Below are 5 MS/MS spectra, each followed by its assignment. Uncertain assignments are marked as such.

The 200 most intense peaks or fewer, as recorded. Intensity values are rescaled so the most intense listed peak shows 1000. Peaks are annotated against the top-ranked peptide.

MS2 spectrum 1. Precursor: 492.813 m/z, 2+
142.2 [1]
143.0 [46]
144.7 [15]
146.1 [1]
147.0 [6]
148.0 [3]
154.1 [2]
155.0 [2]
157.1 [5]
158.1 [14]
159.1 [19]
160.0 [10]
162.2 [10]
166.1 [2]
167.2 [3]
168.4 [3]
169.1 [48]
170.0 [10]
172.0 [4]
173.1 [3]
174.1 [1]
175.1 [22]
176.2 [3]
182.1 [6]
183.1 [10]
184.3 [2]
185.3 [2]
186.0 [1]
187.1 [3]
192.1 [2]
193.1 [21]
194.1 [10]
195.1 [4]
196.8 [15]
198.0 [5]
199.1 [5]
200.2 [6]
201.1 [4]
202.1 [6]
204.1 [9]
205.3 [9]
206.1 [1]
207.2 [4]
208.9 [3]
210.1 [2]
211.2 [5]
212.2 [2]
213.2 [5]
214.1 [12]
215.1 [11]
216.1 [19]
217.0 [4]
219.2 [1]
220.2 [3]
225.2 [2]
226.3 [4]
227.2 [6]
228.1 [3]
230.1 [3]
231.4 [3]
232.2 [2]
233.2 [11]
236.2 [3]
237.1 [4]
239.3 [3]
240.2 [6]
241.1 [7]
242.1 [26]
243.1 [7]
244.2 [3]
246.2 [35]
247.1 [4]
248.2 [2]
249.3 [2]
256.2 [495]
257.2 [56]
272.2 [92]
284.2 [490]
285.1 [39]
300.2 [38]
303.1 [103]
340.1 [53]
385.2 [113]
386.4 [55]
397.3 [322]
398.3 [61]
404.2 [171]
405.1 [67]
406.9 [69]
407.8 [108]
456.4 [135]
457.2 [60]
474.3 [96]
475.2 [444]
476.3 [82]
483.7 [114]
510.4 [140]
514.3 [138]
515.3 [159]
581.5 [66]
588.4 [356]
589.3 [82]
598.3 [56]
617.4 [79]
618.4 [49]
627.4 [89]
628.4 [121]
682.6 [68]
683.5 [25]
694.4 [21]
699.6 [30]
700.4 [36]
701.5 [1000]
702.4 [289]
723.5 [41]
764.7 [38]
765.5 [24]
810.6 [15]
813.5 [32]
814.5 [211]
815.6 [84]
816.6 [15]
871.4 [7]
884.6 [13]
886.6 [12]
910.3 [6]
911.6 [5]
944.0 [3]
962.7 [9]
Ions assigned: 143.0 (a1), 175.1 (y1), 246.2 (y2), 256.2 (a2), 284.2 (b2), 303.1 (y3), 397.3 (b3), 398.3 (b3 isotope), 404.2 (y4), 407.8 (y8^2+), 475.2 (y5), 476.3 (y5 isotope), 483.7 (precursor-H2O^2+), 510.4 (b4), 581.5 (b5), 588.4 (y6), 589.3 (y6 isotope), 682.6 (b6), 701.5 (y7), 702.4 (y7 isotope), 814.5 (y8), 815.6 (y8 isotope)
Candidate: (cam)-ILIIATGAR 90%

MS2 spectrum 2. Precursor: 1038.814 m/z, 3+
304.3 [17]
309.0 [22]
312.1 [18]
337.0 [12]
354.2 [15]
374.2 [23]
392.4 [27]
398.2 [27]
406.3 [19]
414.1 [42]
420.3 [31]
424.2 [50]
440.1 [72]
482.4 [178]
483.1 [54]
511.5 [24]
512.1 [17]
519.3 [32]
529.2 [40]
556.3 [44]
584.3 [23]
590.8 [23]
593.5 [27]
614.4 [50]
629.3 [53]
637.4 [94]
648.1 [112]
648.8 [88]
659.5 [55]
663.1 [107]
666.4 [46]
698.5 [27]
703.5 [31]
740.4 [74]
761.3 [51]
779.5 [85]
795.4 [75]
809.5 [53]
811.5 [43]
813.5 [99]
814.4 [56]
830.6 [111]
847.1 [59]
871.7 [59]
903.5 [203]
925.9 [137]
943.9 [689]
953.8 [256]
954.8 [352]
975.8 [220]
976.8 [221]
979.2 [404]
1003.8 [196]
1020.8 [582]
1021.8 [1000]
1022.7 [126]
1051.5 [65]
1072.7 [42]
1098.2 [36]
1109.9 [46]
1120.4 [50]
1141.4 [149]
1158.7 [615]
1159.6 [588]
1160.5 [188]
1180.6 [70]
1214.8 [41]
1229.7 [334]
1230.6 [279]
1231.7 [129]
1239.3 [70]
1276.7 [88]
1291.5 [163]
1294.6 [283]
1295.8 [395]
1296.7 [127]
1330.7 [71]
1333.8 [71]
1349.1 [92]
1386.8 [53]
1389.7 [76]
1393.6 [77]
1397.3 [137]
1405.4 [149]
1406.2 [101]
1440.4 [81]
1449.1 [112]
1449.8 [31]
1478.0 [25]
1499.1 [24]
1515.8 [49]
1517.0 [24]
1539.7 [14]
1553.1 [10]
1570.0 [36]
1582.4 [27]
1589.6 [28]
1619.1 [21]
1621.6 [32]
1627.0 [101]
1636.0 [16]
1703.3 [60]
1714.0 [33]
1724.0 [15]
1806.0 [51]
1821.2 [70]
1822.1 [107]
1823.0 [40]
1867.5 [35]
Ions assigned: none made
Candidate: unknown

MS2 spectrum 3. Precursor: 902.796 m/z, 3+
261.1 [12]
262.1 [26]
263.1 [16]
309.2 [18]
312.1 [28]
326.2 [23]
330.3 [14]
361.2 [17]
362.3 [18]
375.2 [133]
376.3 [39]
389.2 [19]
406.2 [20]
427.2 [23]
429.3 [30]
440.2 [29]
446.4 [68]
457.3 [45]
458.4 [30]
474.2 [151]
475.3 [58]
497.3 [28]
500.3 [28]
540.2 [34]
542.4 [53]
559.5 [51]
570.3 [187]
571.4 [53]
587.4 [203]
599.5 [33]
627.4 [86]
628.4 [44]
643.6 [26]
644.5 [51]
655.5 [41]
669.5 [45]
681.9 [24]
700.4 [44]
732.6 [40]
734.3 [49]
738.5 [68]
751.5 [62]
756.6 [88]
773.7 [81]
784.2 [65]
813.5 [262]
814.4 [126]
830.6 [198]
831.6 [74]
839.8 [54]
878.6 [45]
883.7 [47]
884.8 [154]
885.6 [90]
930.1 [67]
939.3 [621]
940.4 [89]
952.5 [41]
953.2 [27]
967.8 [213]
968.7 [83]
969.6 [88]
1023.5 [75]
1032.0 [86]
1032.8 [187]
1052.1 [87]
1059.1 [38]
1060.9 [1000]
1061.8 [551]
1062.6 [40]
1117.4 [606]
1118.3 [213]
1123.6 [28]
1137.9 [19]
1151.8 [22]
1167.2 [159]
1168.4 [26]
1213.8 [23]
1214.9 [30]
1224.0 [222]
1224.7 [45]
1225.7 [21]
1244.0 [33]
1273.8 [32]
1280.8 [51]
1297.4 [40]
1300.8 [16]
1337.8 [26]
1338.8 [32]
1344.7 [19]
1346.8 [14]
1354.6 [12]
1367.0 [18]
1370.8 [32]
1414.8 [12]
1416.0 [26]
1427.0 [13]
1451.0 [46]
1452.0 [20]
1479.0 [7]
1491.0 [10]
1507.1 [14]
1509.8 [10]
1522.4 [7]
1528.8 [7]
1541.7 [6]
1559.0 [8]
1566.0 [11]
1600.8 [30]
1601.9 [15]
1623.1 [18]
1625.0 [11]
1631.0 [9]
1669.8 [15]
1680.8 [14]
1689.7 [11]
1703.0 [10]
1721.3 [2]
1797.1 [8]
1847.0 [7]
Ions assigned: 312.1 (y2), 375.2 (b3), 376.3 (b3 isotope), 457.3 (b4-NH3), 474.2 (b4), 475.3 (b4 isotope), 570.3 (b5-NH3), 571.4 (b5-NH3 isotope), 587.4 (b5), 627.4 (b6-NH3), 628.4 (b6-NH3 isotope), 644.5 (b6), 669.5 (y13^2+), 813.5 (b7-NH3), 814.4 (b7-NH3 isotope), 830.6 (b7), 831.6 (b7 isotope), 939.3 (y18^2+), 952.5 (y9-NH3), 969.6 (y9), 1032.0 (y19^2+), 1060.9 (y20^2+), 1117.4 (y21^2+), 1123.6 (b10-H2O), 1224.0 (y23^2+), 1280.8 (y12), 1297.4 (y24^2+), 1337.8 (y13), 1680.8 (y16)
Candidate: IFNVLGE(cam)PVDDLGPVDTGTTSPIHR 60%; or IFNVLGEPVD(cam)DLGPVDTGTTSPIHR 10%
These differ only in where the modification sits.

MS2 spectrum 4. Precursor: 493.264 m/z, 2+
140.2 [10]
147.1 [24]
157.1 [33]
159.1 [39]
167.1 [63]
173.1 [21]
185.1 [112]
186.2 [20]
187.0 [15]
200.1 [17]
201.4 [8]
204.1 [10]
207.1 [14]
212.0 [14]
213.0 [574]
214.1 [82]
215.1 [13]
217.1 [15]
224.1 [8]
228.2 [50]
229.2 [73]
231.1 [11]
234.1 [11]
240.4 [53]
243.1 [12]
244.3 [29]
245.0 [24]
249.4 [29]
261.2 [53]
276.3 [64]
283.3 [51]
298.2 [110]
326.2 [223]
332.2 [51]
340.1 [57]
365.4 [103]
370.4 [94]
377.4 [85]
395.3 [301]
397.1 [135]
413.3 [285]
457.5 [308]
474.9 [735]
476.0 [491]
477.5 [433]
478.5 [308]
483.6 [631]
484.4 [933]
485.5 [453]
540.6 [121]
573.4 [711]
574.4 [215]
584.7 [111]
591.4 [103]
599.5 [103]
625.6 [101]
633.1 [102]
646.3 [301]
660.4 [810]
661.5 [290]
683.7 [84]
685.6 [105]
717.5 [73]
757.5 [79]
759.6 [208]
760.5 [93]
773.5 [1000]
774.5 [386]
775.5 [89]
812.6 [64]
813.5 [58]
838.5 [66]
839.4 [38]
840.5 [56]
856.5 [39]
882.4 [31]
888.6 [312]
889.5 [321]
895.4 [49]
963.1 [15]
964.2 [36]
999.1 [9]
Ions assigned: 147.1 (y1), 185.1 (a2), 213.0 (b2), 276.3 (y2), 298.2 (a3), 326.2 (b3), 395.3 (b4-H2O), 413.3 (b4), 484.4 (precursor-H2O^2+), 573.4 (y5), 574.4 (y5 isotope), 660.4 (y6), 661.5 (y6 isotope), 773.5 (y7), 774.5 (y7 isotope), 888.6 (y8)
Candidate: PDLSPSLEK 99%

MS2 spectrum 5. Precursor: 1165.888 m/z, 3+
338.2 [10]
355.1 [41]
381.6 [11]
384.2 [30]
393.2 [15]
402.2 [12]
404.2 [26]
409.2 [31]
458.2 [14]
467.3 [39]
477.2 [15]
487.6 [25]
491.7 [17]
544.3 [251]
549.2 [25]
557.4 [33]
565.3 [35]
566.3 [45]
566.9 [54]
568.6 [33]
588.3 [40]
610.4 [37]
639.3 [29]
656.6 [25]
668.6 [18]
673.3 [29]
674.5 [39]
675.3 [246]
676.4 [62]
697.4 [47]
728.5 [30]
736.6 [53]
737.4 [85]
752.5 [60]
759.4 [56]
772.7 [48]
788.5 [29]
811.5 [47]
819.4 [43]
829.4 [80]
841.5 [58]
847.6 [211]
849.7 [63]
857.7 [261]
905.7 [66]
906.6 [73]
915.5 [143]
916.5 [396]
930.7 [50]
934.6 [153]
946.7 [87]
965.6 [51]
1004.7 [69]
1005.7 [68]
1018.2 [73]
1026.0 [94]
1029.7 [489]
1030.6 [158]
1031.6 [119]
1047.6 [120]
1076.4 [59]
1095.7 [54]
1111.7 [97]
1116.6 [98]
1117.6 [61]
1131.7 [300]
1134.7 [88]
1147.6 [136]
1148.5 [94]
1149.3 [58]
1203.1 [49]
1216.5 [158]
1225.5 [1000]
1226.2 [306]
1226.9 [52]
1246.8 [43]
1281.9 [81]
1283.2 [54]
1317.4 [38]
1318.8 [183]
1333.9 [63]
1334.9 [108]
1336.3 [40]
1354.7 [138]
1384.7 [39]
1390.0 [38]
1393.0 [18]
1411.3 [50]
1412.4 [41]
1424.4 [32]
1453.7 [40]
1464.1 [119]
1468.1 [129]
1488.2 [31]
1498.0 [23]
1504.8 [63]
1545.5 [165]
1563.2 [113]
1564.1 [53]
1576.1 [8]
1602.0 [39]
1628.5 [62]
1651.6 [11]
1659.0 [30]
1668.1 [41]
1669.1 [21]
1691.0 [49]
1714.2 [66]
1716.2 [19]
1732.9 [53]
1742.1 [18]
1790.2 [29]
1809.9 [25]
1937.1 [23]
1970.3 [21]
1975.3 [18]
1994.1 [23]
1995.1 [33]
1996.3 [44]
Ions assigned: 544.3 (b5-H2O), 675.3 (b6), 676.4 (b6 isotope), 752.5 (y15^2+), 847.6 (b8), 857.7 (y17^2+), 905.7 (y9), 916.5 (b9-H2O), 934.6 (b9), 1029.7 (b10-H2O), 1047.6 (b10), 1131.7 (y11), 1216.5 (y24-H2O^2+ or y24-NH3^2+), 1225.5 (y24^2+), 1246.8 (y12), 1281.9 (y25^2+), 1333.9 (y13), 1411.3 (y28^2+), 1468.1 (y29^2+)
Candidate: Q(-nh3)SLSYLDGSLPGDFGFDPLGLSDPEGTGGFIEPK 35%

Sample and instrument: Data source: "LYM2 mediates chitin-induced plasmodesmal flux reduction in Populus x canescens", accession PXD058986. Sampled organism(s): Populus tremula x Populus alba. The study asks whether poplar LYM2 paralogs and PcLYM2-2 splice variants are made as proteins and bind chitin. Leaf protein extracts of soil-grown grey poplar were enriched on chitin magnetic beads, and the pull-downs were separated by SDS-PAGE, digested in-gel and analysed by LC-MS/MS; there is no control group. Proteins were cut into peptides with trypsin. Mass spectrometer: LTQ Orbitrap Velos. Low-resolution MS/MS; allow 0.5 m/z on fragment masses.